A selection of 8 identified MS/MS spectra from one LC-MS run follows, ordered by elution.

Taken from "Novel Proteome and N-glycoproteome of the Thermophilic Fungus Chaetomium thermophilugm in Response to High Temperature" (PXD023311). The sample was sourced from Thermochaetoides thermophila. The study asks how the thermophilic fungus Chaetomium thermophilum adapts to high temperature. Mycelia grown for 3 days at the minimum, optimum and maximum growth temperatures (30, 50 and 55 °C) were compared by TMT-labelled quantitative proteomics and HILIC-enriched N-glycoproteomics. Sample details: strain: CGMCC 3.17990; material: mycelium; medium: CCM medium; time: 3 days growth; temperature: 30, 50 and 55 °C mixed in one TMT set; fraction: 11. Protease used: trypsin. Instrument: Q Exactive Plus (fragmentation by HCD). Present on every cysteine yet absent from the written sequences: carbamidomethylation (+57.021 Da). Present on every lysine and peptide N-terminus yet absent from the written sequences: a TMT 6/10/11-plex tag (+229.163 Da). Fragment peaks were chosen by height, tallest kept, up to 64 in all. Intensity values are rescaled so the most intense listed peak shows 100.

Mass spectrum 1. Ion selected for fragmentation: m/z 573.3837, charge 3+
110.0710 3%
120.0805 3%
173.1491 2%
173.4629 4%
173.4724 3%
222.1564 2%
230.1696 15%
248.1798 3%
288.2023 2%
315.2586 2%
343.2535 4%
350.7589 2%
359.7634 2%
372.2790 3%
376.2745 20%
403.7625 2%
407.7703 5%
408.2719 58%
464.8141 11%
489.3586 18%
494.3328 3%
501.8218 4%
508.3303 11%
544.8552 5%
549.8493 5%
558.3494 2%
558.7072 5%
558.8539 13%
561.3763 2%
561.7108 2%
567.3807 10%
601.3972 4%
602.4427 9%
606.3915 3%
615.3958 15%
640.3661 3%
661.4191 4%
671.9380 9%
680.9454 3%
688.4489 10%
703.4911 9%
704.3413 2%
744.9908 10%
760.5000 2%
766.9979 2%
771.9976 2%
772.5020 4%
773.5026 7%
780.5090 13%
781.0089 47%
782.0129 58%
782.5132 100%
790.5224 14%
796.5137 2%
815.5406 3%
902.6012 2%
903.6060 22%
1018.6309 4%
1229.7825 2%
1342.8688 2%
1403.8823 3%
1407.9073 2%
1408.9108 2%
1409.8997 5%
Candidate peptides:
1. IKDLSTLLK (0.99)
Chemical formula: C71[13C]12H147N14[15N]3O20; Neutral mass: 1717.129 Da
Peak assignments: 376.2745 = y1, 489.3586 = y2, 602.4427 = y3, 703.4911 = y4, 790.5224 = y5, 903.6060 = y6, 1018.6309 = y7, 688.4489 = y8++, 343.2535 = b1, 350.7589 = b2++, 815.5406 = b3, 408.2719 = b3++, 464.8141 = b4++, 508.3303 = b5++, 558.8539 = b6++, 1229.7825 = b7, 615.3958 = b7++, 1342.8688 = b8, 671.9380 = b8++, 773.5026 = y5-NH3, 549.8493 = b6-H2O++, 606.3915 = b7-H2O++, 315.2586 = a1, 567.3807 = prec-H2O+++, 230.1696 = whole tag

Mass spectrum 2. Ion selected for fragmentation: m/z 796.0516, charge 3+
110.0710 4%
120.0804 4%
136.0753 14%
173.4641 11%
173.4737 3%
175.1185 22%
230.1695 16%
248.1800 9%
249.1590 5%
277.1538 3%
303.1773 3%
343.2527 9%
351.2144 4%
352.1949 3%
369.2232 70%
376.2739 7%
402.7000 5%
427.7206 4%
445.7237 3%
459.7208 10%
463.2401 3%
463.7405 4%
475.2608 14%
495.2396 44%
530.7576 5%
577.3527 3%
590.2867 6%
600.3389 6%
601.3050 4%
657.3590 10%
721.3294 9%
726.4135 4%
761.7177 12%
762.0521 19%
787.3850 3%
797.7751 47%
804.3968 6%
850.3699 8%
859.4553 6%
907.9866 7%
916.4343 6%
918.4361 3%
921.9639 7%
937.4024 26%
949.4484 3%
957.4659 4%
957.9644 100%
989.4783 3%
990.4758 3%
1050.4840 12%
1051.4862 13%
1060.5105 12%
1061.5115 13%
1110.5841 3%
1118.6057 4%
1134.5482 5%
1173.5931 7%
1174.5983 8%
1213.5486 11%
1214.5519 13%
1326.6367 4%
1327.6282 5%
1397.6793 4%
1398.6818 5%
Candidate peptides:
1. LPCGM(ox)NAALYLSEMDATGAR (0.99)
Chemical formula: C97[13C]4H165N26[15N]O33S3; Neutral mass: 2385.133 Da
Peak assignments: 175.1185 = y1, 303.1773 = y3, 475.2608 = y5, 590.2867 = y6, 721.3294 = y7, 850.3699 = y8, 937.4024 = y9, 1050.4840 = y10, 1213.5486 = y11, 1326.6367 = y12, 1397.6793 = y13, 343.2527 = b1, 600.3389 = b3, 657.3590 = b4, 804.3968 = b5, 918.4361 = b6, 989.4783 = b7, 1060.5105 = b8, 1173.5931 = b9, 136.0753 = imm Y, 230.1695 = whole tag, 990.4758 = b7 isotope, 1051.4862 = y10 isotope, 1061.5115 = b8 isotope, 1174.5983 = b9 isotope, 1214.5519 = y11 isotope, 1398.6818 = y13 isotope

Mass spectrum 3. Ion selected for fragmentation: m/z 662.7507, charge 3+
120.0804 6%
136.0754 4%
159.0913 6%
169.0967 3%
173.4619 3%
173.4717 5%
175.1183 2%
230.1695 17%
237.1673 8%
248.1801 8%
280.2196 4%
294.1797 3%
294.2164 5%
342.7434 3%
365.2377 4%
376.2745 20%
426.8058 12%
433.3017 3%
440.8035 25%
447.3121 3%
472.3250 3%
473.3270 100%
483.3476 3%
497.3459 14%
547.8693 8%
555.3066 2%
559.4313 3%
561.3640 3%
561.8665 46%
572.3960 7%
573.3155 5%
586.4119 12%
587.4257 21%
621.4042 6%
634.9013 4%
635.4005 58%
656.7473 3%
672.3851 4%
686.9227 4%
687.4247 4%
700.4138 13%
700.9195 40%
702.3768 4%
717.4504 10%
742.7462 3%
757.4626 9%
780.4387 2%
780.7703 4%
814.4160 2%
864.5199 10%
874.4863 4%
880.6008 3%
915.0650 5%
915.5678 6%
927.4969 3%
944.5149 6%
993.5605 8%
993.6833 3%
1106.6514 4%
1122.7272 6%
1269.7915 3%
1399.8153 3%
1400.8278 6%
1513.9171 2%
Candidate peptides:
1. KPPVIEFMIPK (0.99)
Chemical formula: C87[13C]12H163N16[15N]3O20S; Neutral mass: 1985.230 Da
Peak assignments: 376.2745 = y1, 473.3270 = y2, 237.1673 = y2++, 586.4119 = y3, 717.4504 = y4, 864.5199 = y5, 993.5605 = y6, 1106.6514 = y7, 1399.8153 = y10, 700.4138 = y10++, 587.4257 = b1, 294.2164 = b1++, 342.7434 = b2++, 880.6008 = b4, 440.8035 = b4++, 993.6833 = b5, 497.3459 = b5++, 1122.7272 = b6, 561.8665 = b6++, 1269.7915 = b7, 635.4005 = b7++, 1400.8278 = b8, 700.9195 = b8++, 1513.9171 = b9, 757.4626 = b9++, 559.4313 = a1, 656.7473 = prec-H2O+++, 294.1797 = int PPV, 120.0804 = imm F, 230.1695 = whole tag

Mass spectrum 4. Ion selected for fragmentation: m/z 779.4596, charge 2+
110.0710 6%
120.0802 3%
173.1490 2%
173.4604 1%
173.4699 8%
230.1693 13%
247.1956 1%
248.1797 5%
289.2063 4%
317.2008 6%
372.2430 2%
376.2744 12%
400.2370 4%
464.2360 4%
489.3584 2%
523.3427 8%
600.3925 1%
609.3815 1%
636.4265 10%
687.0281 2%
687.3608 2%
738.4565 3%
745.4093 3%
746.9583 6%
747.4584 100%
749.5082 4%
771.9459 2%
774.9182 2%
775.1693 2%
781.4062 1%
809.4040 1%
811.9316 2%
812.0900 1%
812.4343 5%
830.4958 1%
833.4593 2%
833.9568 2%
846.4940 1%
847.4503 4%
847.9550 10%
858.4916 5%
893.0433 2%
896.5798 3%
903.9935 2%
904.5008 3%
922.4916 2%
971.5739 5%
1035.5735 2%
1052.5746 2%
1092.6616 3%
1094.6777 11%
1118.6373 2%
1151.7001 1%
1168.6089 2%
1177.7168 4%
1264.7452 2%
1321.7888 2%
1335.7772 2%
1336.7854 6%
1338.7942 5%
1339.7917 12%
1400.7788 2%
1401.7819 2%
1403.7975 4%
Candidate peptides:
1. SM(ox)PTFIIFK (0.99)
Chemical formula: C69[13C]8H122N12[15N]2O17S; Neutral mass: 1556.905 Da
Peak assignments: 376.2744 = y1, 523.3427 = y2, 636.4265 = y3, 749.5082 = y4, 896.5798 = y5, 1094.6777 = y7, 317.2008 = b1, 464.2360 = b2, 809.4040 = b5, 922.4916 = b6, 1035.5735 = b7, 1177.7168 = y8-CH4SO, 400.2370 = b2-CH4SO, 745.4093 = b5-CH4SO, 858.4916 = b6-CH4SO, 971.5739 = b7-CH4SO, 1118.6373 = b8-CH4SO, 289.2063 = a1, 781.4062 = a5, 747.4584 = prec-CH4SO++, 120.0802 = imm F, 230.1693 = whole tag

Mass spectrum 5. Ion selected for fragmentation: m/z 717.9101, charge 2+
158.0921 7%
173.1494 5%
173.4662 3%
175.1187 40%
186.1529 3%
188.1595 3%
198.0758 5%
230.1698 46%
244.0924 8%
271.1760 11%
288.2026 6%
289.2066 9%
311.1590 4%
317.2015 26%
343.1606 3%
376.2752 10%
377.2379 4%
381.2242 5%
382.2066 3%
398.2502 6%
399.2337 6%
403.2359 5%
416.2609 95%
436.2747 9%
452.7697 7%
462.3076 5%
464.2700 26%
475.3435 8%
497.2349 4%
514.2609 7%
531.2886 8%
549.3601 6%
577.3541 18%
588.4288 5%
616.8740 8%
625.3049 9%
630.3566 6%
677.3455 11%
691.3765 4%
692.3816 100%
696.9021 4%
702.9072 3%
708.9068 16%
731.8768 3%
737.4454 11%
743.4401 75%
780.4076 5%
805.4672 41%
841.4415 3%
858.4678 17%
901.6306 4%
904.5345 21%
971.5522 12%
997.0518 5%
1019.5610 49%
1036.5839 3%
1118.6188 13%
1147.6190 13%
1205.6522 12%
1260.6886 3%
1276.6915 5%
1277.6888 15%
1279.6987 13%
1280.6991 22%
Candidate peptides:
1. SFIDLVDQIR (0.99)
Chemical formula: C62[13C]4H108N15[15N]O19; Neutral mass: 1433.806 Da
Peak assignments: 175.1187 = y1, 288.2026 = y2, 416.2609 = y3, 531.2886 = y4, 630.3566 = y5, 743.4401 = y6, 858.4678 = y7, 971.5522 = y8, 1118.6188 = y9, 317.2015 = b1, 464.2700 = b2, 577.3541 = b3, 692.3816 = b4, 805.4672 = b5, 904.5345 = b6, 1019.5610 = b7, 1147.6190 = b8, 158.0921 = y1-NH3, 271.1760 = y2-NH3, 398.2502 = y3-H2O, 399.2337 = y3-NH3, 514.2609 = y4-NH3, 841.4415 = y7-NH3, 289.2066 = a1, 436.2747 = a2, 549.3601 = a3, 708.9068 = prec-H2O++, 244.0924 = int DQ, 343.1606 = int VDQ, 230.1698 = whole tag

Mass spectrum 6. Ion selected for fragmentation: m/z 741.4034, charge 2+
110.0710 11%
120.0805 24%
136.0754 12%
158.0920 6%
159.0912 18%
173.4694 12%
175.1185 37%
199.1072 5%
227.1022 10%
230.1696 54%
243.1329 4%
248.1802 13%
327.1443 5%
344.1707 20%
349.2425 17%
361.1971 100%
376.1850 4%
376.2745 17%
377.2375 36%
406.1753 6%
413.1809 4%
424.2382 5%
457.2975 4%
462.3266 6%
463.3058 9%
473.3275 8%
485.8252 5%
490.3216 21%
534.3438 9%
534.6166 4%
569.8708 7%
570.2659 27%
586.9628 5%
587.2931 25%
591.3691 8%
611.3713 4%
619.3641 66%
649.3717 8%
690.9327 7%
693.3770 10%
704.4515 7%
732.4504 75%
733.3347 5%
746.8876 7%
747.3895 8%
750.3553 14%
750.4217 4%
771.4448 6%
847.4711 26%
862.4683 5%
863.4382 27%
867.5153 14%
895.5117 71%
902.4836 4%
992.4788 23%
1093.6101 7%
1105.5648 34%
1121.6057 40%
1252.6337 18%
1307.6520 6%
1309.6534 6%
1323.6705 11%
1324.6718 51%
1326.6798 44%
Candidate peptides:
1. FLELYPEWR (0.99)
Chemical formula: C70[13C]4H105N14[15N]O17; Neutral mass: 1480.792 Da
Peak assignments: 175.1185 = y1, 361.1971 = y2, 587.2931 = y4, 750.3553 = y5, 863.4382 = y6, 992.4788 = y7, 1105.5648 = y8, 377.2375 = b1, 490.3216 = b2, 619.3641 = b3, 732.4504 = b4, 895.5117 = b5, 1121.6057 = b7, 158.0920 = y1-NH3, 344.1707 = y2-NH3, 570.2659 = y4-NH3, 733.3347 = y5-NH3, 349.2425 = a1, 462.3266 = a2, 591.3691 = a3, 704.4515 = a4, 867.5153 = a5, 1093.6101 = a7, 199.1072 = int PE-CO, 227.1022 = int PE, 243.1329 = int LE, 413.1809 = int PEW, 120.0805 = imm F, 136.0754 = imm Y, 159.0912 = imm W, 230.1696 = whole tag

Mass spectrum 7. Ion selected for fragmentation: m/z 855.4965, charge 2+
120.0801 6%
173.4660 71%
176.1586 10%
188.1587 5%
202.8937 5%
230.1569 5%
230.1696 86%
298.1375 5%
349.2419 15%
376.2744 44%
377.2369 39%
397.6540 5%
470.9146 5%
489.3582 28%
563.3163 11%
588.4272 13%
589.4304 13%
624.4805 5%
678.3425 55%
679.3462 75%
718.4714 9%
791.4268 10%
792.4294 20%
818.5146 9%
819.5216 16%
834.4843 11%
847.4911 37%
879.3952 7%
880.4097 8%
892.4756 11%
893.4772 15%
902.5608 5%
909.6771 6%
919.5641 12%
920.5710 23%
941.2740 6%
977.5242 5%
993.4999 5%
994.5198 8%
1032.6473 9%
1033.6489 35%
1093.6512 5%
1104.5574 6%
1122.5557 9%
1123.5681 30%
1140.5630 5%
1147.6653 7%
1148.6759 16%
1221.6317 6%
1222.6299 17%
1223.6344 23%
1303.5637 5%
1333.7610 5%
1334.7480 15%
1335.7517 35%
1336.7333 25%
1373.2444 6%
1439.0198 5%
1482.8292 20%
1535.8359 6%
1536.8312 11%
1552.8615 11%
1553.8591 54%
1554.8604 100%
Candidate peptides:
1. FWDLTTEVLK (0.99)
Chemical formula: C76[13C]8H130N14[15N]2O21; Neutral mass: 1708.978 Da
Peak assignments: 376.2744 = y1, 489.3582 = y2, 588.4272 = y3, 818.5146 = y5, 919.5641 = y6, 1032.6473 = y7, 1147.6653 = y8, 1333.7610 = y9, 377.2369 = b1, 563.3163 = b2, 678.3425 = b3, 791.4268 = b4, 892.4756 = b5, 1122.5557 = b7, 1221.6317 = b8, 1104.5574 = b7-H2O, 349.2419 = a1, 120.0801 = imm F, 230.1696 = whole tag

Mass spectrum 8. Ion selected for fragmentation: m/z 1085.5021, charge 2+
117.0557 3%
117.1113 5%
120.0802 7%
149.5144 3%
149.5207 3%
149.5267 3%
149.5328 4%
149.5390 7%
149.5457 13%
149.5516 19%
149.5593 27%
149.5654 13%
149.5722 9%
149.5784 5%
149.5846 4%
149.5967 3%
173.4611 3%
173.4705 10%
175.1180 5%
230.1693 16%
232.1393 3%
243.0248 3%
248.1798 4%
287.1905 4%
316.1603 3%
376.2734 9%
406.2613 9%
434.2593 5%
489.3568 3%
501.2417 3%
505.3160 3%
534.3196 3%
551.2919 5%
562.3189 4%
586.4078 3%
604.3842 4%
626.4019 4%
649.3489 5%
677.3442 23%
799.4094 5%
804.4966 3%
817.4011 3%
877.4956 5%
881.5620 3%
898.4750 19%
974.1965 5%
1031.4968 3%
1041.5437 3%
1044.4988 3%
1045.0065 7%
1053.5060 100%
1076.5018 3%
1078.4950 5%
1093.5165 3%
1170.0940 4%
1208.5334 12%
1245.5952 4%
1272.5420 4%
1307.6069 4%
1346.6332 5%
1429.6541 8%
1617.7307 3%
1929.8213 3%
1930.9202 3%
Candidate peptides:
1. GFGADM(ox)GFEDVFTAFTGR (0.99)
Chemical formula: C95[13C]4H141N22[15N]O30S; Neutral mass: 2168.990 Da
Peak assignments: 175.1180 = y1, 232.1393 = y2, 551.2919 = y5, 799.4094 = y7, 898.4750 = y8, 1346.6332 = y12, 287.1905 = b1, 434.2593 = b2, 562.3189 = b4, 677.3442 = b5, 1272.5420 = b10, 316.1603 = y3-NH3, 817.4011 = b7-CH4SO, 1093.5165 = b9-CH4SO, 1208.5334 = b10-CH4SO, 1307.6069 = b11-CH4SO, 406.2613 = a2, 534.3196 = a4, 649.3489 = a5, 1053.5060 = prec-CH4SO++, 1076.5018 = prec-H2O++, 120.0802 = imm F, 230.1693 = whole tag